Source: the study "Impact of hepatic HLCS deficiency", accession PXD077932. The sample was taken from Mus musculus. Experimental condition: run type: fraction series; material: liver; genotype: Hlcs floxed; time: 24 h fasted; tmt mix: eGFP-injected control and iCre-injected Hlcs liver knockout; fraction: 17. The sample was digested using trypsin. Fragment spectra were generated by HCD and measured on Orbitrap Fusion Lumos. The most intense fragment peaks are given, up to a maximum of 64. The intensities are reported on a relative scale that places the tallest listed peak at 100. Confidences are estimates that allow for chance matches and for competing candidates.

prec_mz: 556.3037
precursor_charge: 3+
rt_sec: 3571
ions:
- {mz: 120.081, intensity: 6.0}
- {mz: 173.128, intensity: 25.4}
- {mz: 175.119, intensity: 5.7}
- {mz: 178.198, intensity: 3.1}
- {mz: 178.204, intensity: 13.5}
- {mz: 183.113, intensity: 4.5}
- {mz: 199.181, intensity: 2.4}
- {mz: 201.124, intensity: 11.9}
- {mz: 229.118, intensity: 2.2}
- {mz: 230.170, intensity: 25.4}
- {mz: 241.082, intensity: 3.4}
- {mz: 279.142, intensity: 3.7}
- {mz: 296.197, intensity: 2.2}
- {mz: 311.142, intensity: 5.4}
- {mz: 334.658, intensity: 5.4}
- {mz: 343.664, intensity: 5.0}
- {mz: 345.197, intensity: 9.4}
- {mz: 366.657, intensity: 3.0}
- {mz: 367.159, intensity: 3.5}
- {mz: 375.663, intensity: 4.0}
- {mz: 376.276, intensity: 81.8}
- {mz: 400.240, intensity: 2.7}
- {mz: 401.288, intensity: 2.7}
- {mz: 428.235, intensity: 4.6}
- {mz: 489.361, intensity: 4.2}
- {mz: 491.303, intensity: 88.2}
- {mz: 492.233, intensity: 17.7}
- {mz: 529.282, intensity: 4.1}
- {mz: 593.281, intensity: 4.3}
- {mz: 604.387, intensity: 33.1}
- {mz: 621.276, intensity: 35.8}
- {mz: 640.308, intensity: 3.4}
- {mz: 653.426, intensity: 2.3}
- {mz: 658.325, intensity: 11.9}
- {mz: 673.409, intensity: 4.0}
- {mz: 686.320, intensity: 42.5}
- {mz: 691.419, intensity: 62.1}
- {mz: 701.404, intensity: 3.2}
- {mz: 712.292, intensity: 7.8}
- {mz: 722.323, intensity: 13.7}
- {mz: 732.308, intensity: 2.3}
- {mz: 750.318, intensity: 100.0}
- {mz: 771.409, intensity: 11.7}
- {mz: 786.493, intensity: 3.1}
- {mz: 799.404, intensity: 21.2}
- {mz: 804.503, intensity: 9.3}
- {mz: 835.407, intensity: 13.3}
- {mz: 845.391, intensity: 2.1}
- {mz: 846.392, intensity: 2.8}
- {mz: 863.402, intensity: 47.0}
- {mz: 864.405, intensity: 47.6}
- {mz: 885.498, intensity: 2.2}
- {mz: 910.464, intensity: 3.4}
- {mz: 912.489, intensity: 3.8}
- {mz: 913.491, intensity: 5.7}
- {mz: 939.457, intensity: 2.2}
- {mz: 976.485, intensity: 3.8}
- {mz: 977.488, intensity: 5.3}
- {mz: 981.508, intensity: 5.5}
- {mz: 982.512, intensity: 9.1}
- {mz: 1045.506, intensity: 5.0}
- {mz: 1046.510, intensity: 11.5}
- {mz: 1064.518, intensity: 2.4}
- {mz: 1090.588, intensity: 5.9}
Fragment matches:
- 376.28: y(1) +K[TMT6plex]
- 491.30: y(2) +D
- 604.39: y(3) +L
- 691.42: y(4) +S
- 804.50: y(5) +L
- 345.20: b(1) +[TMT6plex]-D
- 492.23: b(2) +M[Oxidation]
- 621.28: b(3) +E
- 750.32: b(4) +E
- 863.40: b(5) +L
- 976.49: b(6) +L
- 673.41: y(4)-H2O
- 786.49: y(5)-H2O
- 428.24: b(2)-CH4SO
- 686.32: b(4)-CH4SO
- 732.31: b(4)-H2O
- 799.40: b(5)-CH4SO
- 845.39: b(5)-H2O
- 912.49: b(6)-CH4SO
- 1045.51: b(7)-H2O
- 593.28: a(3)
- 722.32: a(4)
- 835.41: a(5)
- 173.13: LS-CO internal
- 183.11: LS-H2O internal
- 201.12: LS internal
- 229.12: LD internal
- 230.17: whole tag
- 864.41: b(5) 13C
Possible identities:
1) [TMT6plex]-DM[Oxidation]EELLSLDK[TMT6plex] (almost certain, 99%)
PTMs: a TMT 6/10/11-plex tag on the N-terminus, oxidation on M2 and a TMT 6/10/11-plex tag on K10; Mass error: -0.5 ppm; Share of listed intensity explained: 80%; Cleavages seen: 9 of 9; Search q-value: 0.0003; Neutral mass: 1665.889 Da; Order not fixed by the main ion series: none